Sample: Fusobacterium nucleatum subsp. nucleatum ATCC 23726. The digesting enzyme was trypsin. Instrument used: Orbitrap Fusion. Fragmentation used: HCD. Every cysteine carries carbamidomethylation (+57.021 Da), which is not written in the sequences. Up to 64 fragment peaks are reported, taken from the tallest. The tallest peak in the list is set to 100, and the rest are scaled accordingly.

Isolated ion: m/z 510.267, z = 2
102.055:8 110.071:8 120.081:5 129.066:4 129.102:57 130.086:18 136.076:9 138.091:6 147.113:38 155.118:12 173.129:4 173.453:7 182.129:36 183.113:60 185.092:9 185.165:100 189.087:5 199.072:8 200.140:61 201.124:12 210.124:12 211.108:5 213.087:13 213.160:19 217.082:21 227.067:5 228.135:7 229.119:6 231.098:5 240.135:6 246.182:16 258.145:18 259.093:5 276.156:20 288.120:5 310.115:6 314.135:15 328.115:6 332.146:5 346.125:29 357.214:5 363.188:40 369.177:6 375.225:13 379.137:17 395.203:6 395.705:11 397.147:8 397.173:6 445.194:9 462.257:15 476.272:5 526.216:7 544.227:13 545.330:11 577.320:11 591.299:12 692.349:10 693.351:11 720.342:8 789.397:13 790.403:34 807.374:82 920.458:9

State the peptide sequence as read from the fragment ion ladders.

Precursor (2+) at m/z 510.267: neutral mass 1018.519 Da.

y series, read from the C-terminus, starting from water plus a proton (19.018):
y1 147.113: +128.095 = K
y2 276.156: +129.043 = E
y3 363.188: +87.032 = S
y4 462.257: +99.069 = V
y5 591.299: +129.042 = E
y6 720.342: +129.043 = E
y7 807.374: +87.032 = S
y8 920.458: +113.084 = L/I
Spacing between the final y ion and MH+: 99.07 = V

Peptide matched to the spectrum: VISEEVSEK, computed mass 1018.518 Da. Telling L from I takes more than these masses.

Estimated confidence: 99%
Fragment annotation: 102.06 -> immonium E; 129.10 -> y1-H2O; 130.09 -> y1-NH3; 147.11 -> y1; 185.17 -> a2; 213.16 -> b2; 258.15 -> y2-H2O; 276.16 -> y2; 328.12 -> int SEE-H2O; 346.13 -> int SEE; 363.19 -> y3; 445.19 -> int SEEV; 462.26 -> y4; 591.30 -> y5; 720.34 -> y6; 807.37 -> y7; 920.46 -> y8
Looks chimeric with: QVPDTTEVK/2 at m/z 508.77, with 228.14 -> b2; 246.18 -> y2; 375.23 -> y3; 476.27 -> y4; 577.32 -> y5; 692.35 -> y6; 789.40 -> y7